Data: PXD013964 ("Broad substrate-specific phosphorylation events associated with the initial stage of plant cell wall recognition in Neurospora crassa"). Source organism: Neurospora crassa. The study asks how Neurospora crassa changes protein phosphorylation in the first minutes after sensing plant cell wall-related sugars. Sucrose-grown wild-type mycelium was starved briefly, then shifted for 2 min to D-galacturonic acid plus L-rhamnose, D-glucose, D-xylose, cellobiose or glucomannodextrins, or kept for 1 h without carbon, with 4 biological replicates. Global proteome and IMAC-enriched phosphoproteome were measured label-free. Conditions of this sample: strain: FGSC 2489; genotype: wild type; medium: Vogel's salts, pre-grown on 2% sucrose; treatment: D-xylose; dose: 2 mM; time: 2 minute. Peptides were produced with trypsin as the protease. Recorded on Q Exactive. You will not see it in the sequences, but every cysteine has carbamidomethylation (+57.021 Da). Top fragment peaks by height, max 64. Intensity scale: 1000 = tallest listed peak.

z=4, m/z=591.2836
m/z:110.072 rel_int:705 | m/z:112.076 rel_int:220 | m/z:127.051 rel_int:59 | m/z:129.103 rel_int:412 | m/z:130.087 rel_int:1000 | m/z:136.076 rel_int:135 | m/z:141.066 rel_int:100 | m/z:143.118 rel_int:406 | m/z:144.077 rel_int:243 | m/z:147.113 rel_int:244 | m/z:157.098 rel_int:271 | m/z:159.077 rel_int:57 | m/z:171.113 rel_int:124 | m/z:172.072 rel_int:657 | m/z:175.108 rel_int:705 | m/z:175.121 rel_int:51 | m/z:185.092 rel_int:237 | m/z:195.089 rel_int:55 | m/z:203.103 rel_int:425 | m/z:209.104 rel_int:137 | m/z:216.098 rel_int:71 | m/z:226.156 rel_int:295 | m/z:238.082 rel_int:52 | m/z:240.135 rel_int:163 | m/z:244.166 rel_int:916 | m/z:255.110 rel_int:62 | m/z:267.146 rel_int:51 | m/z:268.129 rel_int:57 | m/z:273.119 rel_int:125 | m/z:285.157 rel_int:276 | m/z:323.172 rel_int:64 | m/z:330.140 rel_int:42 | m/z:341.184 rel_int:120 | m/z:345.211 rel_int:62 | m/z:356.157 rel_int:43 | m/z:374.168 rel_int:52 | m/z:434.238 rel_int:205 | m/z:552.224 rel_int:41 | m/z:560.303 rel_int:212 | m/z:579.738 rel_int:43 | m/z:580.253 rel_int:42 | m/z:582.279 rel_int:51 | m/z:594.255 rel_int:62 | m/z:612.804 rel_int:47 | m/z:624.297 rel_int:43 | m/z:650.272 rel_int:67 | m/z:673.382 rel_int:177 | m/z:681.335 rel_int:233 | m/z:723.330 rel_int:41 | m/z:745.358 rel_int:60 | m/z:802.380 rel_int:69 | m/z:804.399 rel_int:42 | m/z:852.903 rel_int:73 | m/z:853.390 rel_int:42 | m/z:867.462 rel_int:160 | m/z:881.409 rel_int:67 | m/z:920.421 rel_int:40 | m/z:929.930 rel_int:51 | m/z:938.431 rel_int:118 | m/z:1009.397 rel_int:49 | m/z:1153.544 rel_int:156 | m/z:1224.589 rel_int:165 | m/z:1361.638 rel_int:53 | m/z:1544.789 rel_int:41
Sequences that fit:
- TTNGINGTNGAHANGDGHINTTPK 99%
PTMs: none
Monoisotopic mass: 2361.1058 Da
Bonds covered: 16 of 23
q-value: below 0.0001
Protein match: inositol-3-phosphate synthase (inl, Q1K6Y9)
Position in protein: 2-25
Observed mass: 2361.105 Da
Stretches of unproven order: N3-G4, G10-A11, N14-D16, G17-H18, N20-T21
Explained peaks: 110.072 imm H | 129.103 y(1)-18 | 130.087 y(1)-17 | 141.066 GT-18 internal | 143.118 GI-28 internal | 144.077 NG-28 internal | 147.113 y(1) | 159.077 GT internal | 171.113 GI internal | 172.072 NG internal | 175.108 a(2) | 185.092 b(2)-18 | 195.089 GH internal | 203.103 b(2) | 209.104 AH internal | 216.098 TN internal | 226.156 y(2)-18 | 244.166 y(2) | 255.110 TNG-18 internal | 273.119 TNG internal | 285.157 NGI internal | 330.140 GTNG internal | 345.211 y(3) | 356.157 b(4)-18 | 374.168 b(4) | 434.238 y(8)^2 | 560.303 y(5) | 612.804 y(12)^2 | 673.382 y(6) | 681.335 y(13)^2 | 745.358 y(15)^2 | 802.380 y(16)^2 | 852.903 y(17)^2 | 867.462 y(8) | 881.409 y(18)^2 | 929.930 y(19)-17^2 | 938.431 y(19)^2 | 1153.544 y(11) | 1224.589 y(12) | 1361.638 y(13)